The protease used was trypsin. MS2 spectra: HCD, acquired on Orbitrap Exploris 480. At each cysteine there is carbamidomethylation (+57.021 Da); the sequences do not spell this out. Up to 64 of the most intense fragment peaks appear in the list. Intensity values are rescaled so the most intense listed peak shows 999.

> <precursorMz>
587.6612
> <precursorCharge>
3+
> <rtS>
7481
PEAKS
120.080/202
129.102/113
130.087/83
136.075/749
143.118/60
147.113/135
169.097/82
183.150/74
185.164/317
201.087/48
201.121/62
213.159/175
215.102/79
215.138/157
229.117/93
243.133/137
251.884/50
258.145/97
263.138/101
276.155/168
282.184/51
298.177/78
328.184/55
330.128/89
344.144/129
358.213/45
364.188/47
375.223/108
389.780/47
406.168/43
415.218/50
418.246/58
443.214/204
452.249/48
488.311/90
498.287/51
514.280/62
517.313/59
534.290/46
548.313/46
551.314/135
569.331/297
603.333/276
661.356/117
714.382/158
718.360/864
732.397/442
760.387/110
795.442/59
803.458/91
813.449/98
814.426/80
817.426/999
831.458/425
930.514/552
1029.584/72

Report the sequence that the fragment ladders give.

The uncharged mass of the precursor at m/z 587.6612 (3+) is 1759.962 Da.

y series read C-terminus first; origin at water plus a proton (19.018):
y1 147.113: +128.095 = K
y2 276.155: +129.042 = E
y3 375.223: +99.068 = V
y4 488.311: +113.088 = L/I
y5 603.333: +115.022 = D
y6 718.360: +115.027 = D
y7 817.426: +99.066 = V
y8 930.514: +113.088 = L/I
y9 1029.584: +99.070 = V
Step from the final y ion to the whole peptide (MH+): 731.39 = a stretch of undetermined residues

b ladder from the N-terminus, baseline proton = 1.007:
b2 169.097: +168.090 = a gap (could be A + P, in either order)
b3 282.184: +113.087 = L/I
b? 569.331: +287.147 = a gap (could be M + R, in either order)
b? 732.397: +163.066 = Y
b? 831.458: +99.061 = V

Partial sequence: <gap 168.090>L<gap 287.147>YVLVDDLVEK. Any L could be I.

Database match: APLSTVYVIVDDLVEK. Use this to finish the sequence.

AP weighs 168.090, for the gap of 168.090.
STV weighs 287.148, for the gap of 287.147.
Calculated mass 1759.961 Da; observed 1759.962 Da.

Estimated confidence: almost certain
Ions assigned:
m/z 129.102: y1-H2O
m/z 130.087: y1-NH3
m/z 136.075: Y immonium
m/z 147.113: y1
m/z 169.097: b2
m/z 185.164: internal VI-CO
m/z 201.121: internal LS
m/z 213.159: internal VI
m/z 215.102: internal VD
m/z 229.117: internal DL
m/z 258.145: y2-H2O
m/z 263.138: internal VY
m/z 276.155: y2
m/z 282.184: b3
m/z 298.177: internal PLS
m/z 328.184: internal IVD
m/z 330.128: internal VDD
m/z 344.144: internal DDL
m/z 364.188: internal TVY
m/z 375.223: y3
m/z 443.214: internal IVDD
m/z 452.249: b5-H2O
m/z 488.311: y4
m/z 551.314: b6-H2O
m/z 569.331: b6
m/z 603.333: y5
m/z 661.356: internal PLSTVY
m/z 714.382: b7-H2O
m/z 718.360: y6
m/z 732.397: b7
m/z 813.449: b8-H2O
m/z 817.426: y7
m/z 831.458: b8
m/z 930.514: y8
m/z 1029.584: y9